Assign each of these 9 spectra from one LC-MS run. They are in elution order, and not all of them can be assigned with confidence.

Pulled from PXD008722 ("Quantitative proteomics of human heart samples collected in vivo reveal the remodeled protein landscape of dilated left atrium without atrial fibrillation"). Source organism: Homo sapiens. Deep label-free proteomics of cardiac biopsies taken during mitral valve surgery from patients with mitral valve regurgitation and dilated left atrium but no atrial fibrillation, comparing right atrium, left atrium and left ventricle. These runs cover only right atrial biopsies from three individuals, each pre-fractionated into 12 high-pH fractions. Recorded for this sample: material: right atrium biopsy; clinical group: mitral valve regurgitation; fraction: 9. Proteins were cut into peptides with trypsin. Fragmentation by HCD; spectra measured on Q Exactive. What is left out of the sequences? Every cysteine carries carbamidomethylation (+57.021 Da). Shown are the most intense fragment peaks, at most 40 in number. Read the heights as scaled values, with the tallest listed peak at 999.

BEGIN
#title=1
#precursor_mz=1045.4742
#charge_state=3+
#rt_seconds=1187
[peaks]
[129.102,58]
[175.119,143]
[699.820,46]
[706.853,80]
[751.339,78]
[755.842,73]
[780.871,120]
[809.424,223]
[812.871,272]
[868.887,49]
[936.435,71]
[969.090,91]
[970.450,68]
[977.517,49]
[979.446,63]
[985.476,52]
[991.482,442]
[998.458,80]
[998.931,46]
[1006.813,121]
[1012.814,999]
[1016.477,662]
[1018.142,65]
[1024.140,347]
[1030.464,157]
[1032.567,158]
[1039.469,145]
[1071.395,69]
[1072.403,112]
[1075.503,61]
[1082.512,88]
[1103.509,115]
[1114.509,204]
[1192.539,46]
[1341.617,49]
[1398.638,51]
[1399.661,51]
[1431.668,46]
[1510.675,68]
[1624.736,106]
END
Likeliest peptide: KTPEGRAS[+79.9663]PAPGSGHPEGPGAHLDM[+15.9949]NSLDR
Estimated confidence: uncertain, 60%
Not ruled out: KT[+79.9663]PEGRASPAPGSGHPEGPGAHLDM[+15.9949]NSLDR, outside chance, 25%; none of these, outside chance, 15%
The fragments leave the site open.
Peaks accounted for (best match): 1012.814 [parent-H3PO4 3+] | 1024.140 [parent-CH4SO 3+] | 812.871 [y15 2+] | 809.424 [b8-H3PO4] | 1114.509 [y22 2+] | 1030.464 [y20 2+] | 1039.469 [parent-H2O 3+] | 175.119 [y1] | 780.871 [y15-CH4SO 2+] | 1624.736 [y15] | 969.090 [y28 3+] | 1082.512 [y22-CH4SO 2+] | 706.853 [b15-H3PO4 2+] | 998.458 [y20-CH4SO 2+] | 751.339 [y6] | 755.842 [b15 2+] | 1510.675 [b15] | 979.446 [y8] | 1398.638 [y13] | 1341.617 [y12] | 868.887 [b17 2+] | 977.517 [b10-H3PO4] | 1192.539 [b24 2+] | 699.820 [y13 2+] | 1431.668 [b29-H3PO4 2+]

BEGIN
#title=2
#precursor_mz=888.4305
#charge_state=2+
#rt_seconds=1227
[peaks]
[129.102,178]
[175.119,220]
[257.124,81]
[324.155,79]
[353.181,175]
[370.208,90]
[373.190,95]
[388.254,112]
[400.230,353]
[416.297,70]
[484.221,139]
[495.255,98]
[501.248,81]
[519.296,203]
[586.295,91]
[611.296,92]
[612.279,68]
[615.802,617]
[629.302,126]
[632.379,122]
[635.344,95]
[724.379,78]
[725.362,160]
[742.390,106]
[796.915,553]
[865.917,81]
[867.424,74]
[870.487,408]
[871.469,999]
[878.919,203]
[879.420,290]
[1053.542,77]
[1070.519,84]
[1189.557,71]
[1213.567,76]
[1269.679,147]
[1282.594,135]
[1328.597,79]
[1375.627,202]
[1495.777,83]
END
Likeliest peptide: STLQDCSQLRGEGPAR picked at isotope +1
Estimated confidence: probable, 90%
Formula: C70H119N25O27S | Theoretical neutral mass: 1773.8428 Da
Peaks accounted for: 615.802 [y11 2+] | 400.230 [y4] | 879.420 [parent-NH3 2+] | 175.119 [y1] | 878.919 [parent-H2O 2+] | 1375.627 [b12] | 725.362 [y7-NH3] | 742.390 [y7] | 586.295 [y6] | 1328.597 [y12-NH3] | 724.379 [y7-H2O] | 1053.542 [y10-NH3] | 1213.567 [y11-NH3] | 1189.557 [b10]

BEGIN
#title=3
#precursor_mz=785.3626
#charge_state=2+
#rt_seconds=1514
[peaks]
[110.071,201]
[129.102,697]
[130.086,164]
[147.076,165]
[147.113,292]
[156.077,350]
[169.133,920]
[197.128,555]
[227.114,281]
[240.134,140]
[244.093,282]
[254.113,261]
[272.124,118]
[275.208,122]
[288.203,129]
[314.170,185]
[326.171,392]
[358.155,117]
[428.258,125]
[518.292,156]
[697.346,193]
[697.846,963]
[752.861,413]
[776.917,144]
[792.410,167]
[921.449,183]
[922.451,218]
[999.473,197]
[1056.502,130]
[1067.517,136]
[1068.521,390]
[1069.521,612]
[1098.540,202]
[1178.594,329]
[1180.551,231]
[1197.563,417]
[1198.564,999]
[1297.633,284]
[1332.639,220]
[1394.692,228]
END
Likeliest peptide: GEGM[+15.9949]PQYRNPFEK picked at isotope +1
Estimated confidence: uncertain, 60%
Not ruled out: none of these, uncertain, 40%
Peaks accounted for: 129.102 [y1-H2O] | 752.861 [parent-CH4SO 2+] | 1178.594 [y9] | 147.113 [y1] | 244.093 [b3] | 130.086 [y1-NH3]

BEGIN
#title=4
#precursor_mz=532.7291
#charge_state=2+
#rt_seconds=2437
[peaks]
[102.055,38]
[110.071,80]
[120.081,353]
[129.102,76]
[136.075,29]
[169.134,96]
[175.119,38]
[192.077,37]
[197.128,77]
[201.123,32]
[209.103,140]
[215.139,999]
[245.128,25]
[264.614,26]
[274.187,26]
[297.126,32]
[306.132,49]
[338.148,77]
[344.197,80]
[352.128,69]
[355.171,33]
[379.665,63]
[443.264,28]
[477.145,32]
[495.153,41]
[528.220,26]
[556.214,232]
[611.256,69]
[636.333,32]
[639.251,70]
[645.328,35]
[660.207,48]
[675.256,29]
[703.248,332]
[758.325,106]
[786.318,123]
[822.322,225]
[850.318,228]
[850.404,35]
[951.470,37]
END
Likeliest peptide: AHEW[+31.9898]M[+15.9949]FPV
Estimated confidence: probable, 90%
Formula: C49H65N11O14S | Theoretical neutral mass: 1063.4433 Da
Peaks accounted for: 215.139 [y2] | 120.081 [immonium F] | 703.248 [b5] | 556.214 [b4] | 850.318 [b6] | 822.322 [a6] | 209.103 [b2] | 786.318 [b6-CH4SO] | 344.197 [y3-H2O] | 110.071 [immonium H] | 197.128 [y2-H2O] | 338.148 [b3] | 639.251 [b5-CH4SO] | 352.128 [b5 2+] | 495.153 [internal EW[+31.9898]M[+15.9949]] | 102.055 [immonium E] | 477.145 [internal EW[+31.9898]M[+15.9949]-H2O] | 675.256 [a5] | 528.220 [a4] | 245.128 [internal FP]

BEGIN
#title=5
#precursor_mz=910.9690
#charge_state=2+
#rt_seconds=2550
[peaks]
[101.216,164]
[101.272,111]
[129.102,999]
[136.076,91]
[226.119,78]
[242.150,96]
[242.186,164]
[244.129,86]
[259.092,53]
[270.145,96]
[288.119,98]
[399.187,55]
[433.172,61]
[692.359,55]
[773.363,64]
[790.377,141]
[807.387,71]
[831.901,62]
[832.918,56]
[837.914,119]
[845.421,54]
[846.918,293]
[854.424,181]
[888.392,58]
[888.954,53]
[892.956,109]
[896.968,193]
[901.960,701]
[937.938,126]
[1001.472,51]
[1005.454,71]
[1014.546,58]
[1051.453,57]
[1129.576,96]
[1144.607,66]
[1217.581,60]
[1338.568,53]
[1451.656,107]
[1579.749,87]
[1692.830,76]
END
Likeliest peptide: no confident match

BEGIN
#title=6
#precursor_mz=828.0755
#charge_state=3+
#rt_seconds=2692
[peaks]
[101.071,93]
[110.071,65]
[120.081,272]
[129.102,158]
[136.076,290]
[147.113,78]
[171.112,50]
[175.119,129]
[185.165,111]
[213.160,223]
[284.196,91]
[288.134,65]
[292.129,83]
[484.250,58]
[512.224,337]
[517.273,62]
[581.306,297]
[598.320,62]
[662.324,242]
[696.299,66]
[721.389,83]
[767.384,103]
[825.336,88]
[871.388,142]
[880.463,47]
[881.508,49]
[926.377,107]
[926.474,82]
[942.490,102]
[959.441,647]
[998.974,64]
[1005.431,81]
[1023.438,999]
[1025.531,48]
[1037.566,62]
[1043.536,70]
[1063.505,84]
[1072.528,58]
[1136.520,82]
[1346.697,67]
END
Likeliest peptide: VLAPASTLQSSYQIPTEN[+0.9840]SM[+15.9949]TAR
Estimated confidence: favoured, 80%
Not ruled out: none of these, outside chance, 20%
Peaks accounted for: 1023.438 [y9] | 959.441 [y9-CH4SO] | 512.224 [y9 2+] | 136.076 [immonium Y] | 213.160 [b2] | 175.119 [y1] | 185.165 [a2] | 926.377 [y8] | 101.071 [immonium Q] | 284.196 [b3] | 825.336 [y7] | 292.129 [internal YQ] | 1136.520 [y10] | 1005.431 [y9-H2O] | 1346.697 [b13] | 696.299 [y6] | 517.273 [y5-CH4SO] | 598.320 [internal PASTLQ] | 1037.566 [b11-H2O] | 1072.528 [y10-CH4SO] | 881.508 [b9]

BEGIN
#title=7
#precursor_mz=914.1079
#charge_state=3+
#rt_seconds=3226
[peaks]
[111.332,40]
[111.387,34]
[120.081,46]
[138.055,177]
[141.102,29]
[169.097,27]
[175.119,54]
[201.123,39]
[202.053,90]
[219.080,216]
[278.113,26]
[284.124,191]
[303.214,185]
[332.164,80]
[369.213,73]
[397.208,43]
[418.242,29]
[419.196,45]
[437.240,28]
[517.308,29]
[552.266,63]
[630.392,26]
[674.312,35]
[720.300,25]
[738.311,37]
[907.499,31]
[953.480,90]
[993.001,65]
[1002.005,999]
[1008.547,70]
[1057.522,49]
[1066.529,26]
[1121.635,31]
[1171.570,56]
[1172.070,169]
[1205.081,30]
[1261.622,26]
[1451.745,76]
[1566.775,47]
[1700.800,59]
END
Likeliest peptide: AM[+15.9949]LSW[+3.9949]EPPLEDGGSEITNYIVDKR
Estimated confidence: probable, 90%
Formula: C119H186N30O42S | Theoretical neutral mass: 2739.3062 Da
Peaks accounted for: 1002.005 [y18 2+] | 219.080 [b2] | 303.214 [y2] | 953.480 [y17 2+] | 332.164 [b3] | 1451.745 [y13] | 1008.547 [y8] | 993.001 [y18-H2O 2+] | 552.266 [internal PPLED] | 175.119 [y1] | 1057.522 [y19-H2O 2+] | 1566.775 [y14] | 419.196 [b4] | 201.123 [internal LS] | 738.311 [b6] | 674.312 [b6-CH4SO] | 1121.635 [y9] | 907.499 [y7] | 1205.081 [y21 2+] | 517.308 [y4] | 418.242 [y3] | 437.240 [internal EPPL] | 1261.622 [y22 2+] | 630.392 [y5] | 278.113 [internal SW[+3.9949]] | 1066.529 [y19 2+] | 720.300 [b6-H2O]

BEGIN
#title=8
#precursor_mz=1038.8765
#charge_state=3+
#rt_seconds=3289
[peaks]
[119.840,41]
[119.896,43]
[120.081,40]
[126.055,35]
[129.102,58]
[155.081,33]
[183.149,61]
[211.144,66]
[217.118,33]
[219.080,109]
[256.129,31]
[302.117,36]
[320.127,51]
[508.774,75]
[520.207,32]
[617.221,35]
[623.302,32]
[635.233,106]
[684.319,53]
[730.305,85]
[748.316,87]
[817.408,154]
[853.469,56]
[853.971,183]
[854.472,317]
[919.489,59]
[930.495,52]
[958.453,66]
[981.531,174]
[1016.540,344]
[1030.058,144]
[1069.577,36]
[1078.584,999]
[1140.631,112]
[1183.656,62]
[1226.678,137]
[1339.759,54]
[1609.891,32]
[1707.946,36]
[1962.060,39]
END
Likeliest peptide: M[+15.9949]ATAEDLPLPPPPALEDLPLPPPKESFSK picked at isotope +1
Estimated confidence: probable, 90%
Formula: C143H225N31O44S | Theoretical neutral mass: 3112.6042 Da
Peaks accounted for: 1078.584 [y20 2+] | 1016.540 [y9] | 981.531 [y18 2+] | 1030.058 [y19 2+] | 1226.678 [y11] | 219.080 [b2] | 635.233 [b6] | 748.316 [b7] | 730.305 [b7-H2O] | 508.774 [y9 2+] | 958.453 [b9] | 211.144 [internal LP] | 1183.656 [y22 2+] | 183.149 [internal LP-CO] | 919.489 [y8] | 129.102 [y1-H2O] | 1339.759 [y12] | 684.319 [b7-CH4SO] | 320.127 [b3] | 120.081 [immonium F] | 1962.060 [y18] | 302.117 [b3-H2O] | 1069.577 [y20-H2O 2+] | 617.221 [b6-H2O] | 217.118 [y2-NH3] | 155.081 [b2-CH4SO] | 623.302 [internal PPALED] | 520.207 [b5] | 256.129 [b3-CH4SO]

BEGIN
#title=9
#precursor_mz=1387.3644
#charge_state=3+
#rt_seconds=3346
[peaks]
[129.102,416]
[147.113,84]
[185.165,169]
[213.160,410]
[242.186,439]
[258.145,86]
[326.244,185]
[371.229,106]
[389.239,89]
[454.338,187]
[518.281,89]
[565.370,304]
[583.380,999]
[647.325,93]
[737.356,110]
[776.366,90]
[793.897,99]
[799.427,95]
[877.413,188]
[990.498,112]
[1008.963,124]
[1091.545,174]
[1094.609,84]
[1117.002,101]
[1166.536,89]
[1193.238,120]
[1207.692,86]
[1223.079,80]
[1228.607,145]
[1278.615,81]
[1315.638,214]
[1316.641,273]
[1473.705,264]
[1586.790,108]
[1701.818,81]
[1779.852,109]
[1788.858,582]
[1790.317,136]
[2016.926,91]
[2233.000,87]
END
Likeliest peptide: VILKEPGLEDLGTYSVIVTDADEDISASHTLTEEELEK picked at isotope +1
Estimated confidence: secure, 99%
Formula: C181H292N42O69 | Theoretical neutral mass: 4158.0631 Da
Peaks accounted for: 583.380 [b5] | 1788.858 [y33 2+] | 242.186 [internal LK] | 129.102 [y1-H2O] | 213.160 [b2] | 565.370 [b5-H2O] | 1316.641 [y11 M+1] | 1473.705 [y13] | 1315.638 [y11] | 877.413 [y7] | 454.338 [b4] | 326.244 [b3] | 1091.545 [y9] | 185.165 [a2] | 1228.607 [y10] | 1008.963 [y18 2+] | 990.498 [y8] | 737.356 [y13 2+] | 1779.852 [y33-H2O 2+] | 1586.790 [y14] | 371.229 [y3-H2O] | 1117.002 [y20 2+] | 793.897 [y14 2+] | 799.427 [b15-H2O 2+] | 647.325 [y5] | 2016.926 [y18] | 776.366 [y6] | 389.239 [y3] | 1166.536 [y21 2+] | 518.281 [y4] | 2233.000 [y20] | 258.145 [y2-H2O] | 1207.692 [b11] | 1094.609 [b10] | 147.113 [y1] | 1701.818 [y15] | 1278.615 [y35 3+] | 1223.079 [y22 2+]